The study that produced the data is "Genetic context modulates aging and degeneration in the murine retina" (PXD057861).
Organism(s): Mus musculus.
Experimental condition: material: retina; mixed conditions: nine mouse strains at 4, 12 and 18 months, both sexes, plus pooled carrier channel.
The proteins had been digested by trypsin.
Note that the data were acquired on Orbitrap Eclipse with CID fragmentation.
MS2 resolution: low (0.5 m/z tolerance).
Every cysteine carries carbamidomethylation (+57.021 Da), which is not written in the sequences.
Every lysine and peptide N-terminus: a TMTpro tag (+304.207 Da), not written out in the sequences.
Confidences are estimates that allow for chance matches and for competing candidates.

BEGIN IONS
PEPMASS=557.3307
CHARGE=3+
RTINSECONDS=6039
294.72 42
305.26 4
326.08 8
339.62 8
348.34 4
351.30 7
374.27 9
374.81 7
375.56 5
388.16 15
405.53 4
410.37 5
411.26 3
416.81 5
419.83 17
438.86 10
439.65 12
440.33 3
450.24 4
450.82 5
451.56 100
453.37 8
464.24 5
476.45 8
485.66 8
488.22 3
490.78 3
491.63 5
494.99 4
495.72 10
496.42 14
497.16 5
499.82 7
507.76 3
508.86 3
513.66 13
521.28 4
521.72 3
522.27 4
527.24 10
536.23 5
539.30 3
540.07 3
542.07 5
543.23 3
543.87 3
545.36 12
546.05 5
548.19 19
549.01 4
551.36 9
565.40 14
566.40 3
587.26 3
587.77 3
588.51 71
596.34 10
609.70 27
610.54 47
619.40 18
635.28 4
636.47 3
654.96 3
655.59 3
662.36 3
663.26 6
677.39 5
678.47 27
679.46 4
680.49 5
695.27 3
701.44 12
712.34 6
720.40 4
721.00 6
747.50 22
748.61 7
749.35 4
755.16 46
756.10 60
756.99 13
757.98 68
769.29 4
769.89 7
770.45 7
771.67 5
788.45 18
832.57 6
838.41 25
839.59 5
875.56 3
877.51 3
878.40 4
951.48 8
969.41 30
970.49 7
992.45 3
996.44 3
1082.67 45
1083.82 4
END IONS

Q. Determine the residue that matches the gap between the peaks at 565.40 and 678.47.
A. Observed difference: 113.07. Matching residue: leucine or isoleucine (L/I). Residue mass: 113.08.

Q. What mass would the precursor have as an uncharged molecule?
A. A neutral mass of 1668.970 Da follows from (m/z − 1.00728) × 3.

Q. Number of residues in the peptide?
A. 8 residues in total.

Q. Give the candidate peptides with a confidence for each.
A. FLICMLHK (confidence 0.99)

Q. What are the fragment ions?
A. y2++ = 294.72 | b4++ = 419.83 | y1 = 451.56 | b5-H2O++ = 476.45 | b5++ = 485.66 | p-H2O+++ = 551.36 | b2 = 565.40 | b2 M+1 = 566.40 | y2 = 588.51 | b7++ = 610.54 | b3 = 678.47 | b3 M+1 = 679.46 | y3 = 701.44 | y4 = 832.57 | b4 = 838.41 | b4 M+1 = 839.59 | b5-H2O = 951.48 | b5 = 969.41 | b5 M+1 = 970.49 | b6 = 1082.67 | b6 M+1 = 1083.82

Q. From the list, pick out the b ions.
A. b2, b3, b4, b5, b6 and b7.

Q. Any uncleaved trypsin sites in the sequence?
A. Zero missed sites.

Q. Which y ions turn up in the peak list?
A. y1, y2, y3 and y4.

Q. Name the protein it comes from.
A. SWI/SNF-related matrix-associated actin-dependent regulator of chromatin subfamily A member 5 (Smarca5, Q91ZW3), residues 953 to 960; number of other genes with the same peptide: 1.